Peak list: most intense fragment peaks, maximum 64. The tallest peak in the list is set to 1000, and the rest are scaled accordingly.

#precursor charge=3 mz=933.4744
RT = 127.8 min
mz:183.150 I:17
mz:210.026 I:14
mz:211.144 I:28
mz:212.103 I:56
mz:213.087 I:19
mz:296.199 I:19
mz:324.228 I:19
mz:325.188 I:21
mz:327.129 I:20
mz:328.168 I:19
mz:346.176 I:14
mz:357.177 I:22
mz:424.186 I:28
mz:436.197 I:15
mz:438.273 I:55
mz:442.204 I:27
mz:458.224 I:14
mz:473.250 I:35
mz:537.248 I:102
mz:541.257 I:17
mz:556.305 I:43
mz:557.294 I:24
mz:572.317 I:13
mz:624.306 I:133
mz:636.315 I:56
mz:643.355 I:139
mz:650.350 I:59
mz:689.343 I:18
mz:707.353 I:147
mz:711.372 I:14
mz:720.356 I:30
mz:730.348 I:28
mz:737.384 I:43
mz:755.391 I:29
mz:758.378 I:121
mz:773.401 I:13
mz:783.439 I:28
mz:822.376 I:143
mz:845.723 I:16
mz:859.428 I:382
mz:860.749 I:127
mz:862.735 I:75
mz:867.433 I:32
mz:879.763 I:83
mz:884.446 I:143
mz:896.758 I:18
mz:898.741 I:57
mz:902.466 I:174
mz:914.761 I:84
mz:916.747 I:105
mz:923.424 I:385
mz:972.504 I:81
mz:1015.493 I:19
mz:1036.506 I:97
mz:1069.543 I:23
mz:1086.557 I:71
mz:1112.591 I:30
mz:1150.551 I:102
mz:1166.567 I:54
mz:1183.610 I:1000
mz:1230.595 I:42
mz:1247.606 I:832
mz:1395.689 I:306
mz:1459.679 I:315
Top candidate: VTLENPTFPIINPDPNITDAVTNM(ox)R
Match probability: 99%
Alternatives: none
Mass error: +2.0 ppm; Intensity explained: 86%; Bond coverage: 14 of 24; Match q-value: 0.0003; Protein: NADH:ubiquinone oxidoreductase 20,9 kD-like subunit (CHLRE_06g267200v5, Q6UP28); Position in protein: 19-43; Observed mass: 2797.401 Da; Residues the ladder does not order: V1-N5, P6-T7, P9-I10, I11-N12, P13-D14, N23-R25
Ions assigned:
mz:183.150 I:17 ann:internal-PI-CO
mz:210.026 I:14 ann:?
mz:211.144 I:28 ann:internal-PI
mz:212.103 I:56 ann:internal-NP
mz:213.087 I:19 ann:internal-PD
mz:296.199 I:19 ann:b(3)-H2O
mz:324.228 I:19 ann:internal-PII
mz:325.188 I:21 ann:internal-INP
mz:327.129 I:20 ann:internal-NPD
mz:328.168 I:19 ann:internal-PTF-H2O
mz:346.176 I:14 ann:internal-PTF
mz:357.177 I:22 ann:internal-LEN
mz:424.186 I:28 ann:internal-NPDP
mz:436.197 I:15 ann:y(3)
mz:438.273 I:55 ann:internal-PIIN
mz:442.204 I:27 ann:?
mz:458.224 I:14 ann:internal-TLEN
mz:473.250 I:35 ann:y(4)-CH4SO
mz:537.248 I:102 ann:y(4)
mz:541.257 I:17 ann:internal-PNITD
mz:556.305 I:43 ann:?
mz:557.294 I:24 ann:b(5)
mz:572.317 I:13 ann:y(5)-CH4SO
mz:624.306 I:133 ann:y(11)++
mz:636.315 I:56 ann:y(5)
mz:643.355 I:139 ann:y(6)-CH4SO
mz:650.350 I:59 ann:internal-PIINPD
mz:689.343 I:18 ann:y(6)-H2O
mz:707.353 I:147 ann:y(6)
mz:711.372 I:14 ann:?
mz:720.356 I:30 ann:?
mz:730.348 I:28 ann:y(13)++
mz:737.384 I:43 ann:b(7)-H2O
mz:755.391 I:29 ann:b(7)
mz:758.378 I:121 ann:y(7)-CH4SO
mz:773.401 I:13 ann:?
mz:783.439 I:28 ann:?
mz:822.376 I:143 ann:y(7)
mz:845.723 I:16 ann:?
mz:859.428 I:382 ann:y(8)-CH4SO
mz:860.749 I:127 ann:?
mz:862.735 I:75 ann:?
mz:867.433 I:32 ann:?
mz:879.763 I:83 ann:?
mz:884.446 I:143 ann:b(8)-H2O
mz:896.758 I:18 ann:?
mz:898.741 I:57 ann:?
mz:902.466 I:174 ann:b(8)
mz:914.761 I:84 ann:?
mz:916.747 I:105 ann:?
mz:923.424 I:385 ann:y(8)
mz:972.504 I:81 ann:y(9)-CH4SO
mz:1015.493 I:19 ann:?
mz:1036.506 I:97 ann:y(9)
mz:1069.543 I:23 ann:?
mz:1086.557 I:71 ann:y(10)-CH4SO
mz:1112.591 I:30 ann:b(10)
mz:1150.551 I:102 ann:y(10)
mz:1166.567 I:54 ann:?
mz:1183.610 I:1000 ann:y(11)-CH4SO
mz:1230.595 I:42 ann:y(11)-NH3
mz:1247.606 I:832 ann:y(11)
mz:1395.689 I:306 ann:y(13)-CH4SO
mz:1459.679 I:315 ann:y(13)

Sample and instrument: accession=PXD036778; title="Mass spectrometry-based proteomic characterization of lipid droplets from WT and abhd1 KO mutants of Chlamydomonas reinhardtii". Sample organism: Chlamydomonas reinhardtii. Lipid droplets were isolated from nitrogen-starved Chlamydomonas reinhardtii wild type and two abhd1 insertional knockout mutants. Label-free proteomics compares the LD protein composition between the mutants and wild type, with three replicates each. Sample details: material: isolated lipid droplets; treatment: nitrogen starvation; genotype: wild type. Proteolytic enzyme: trypsin. Which instrument? Q Exactive HF.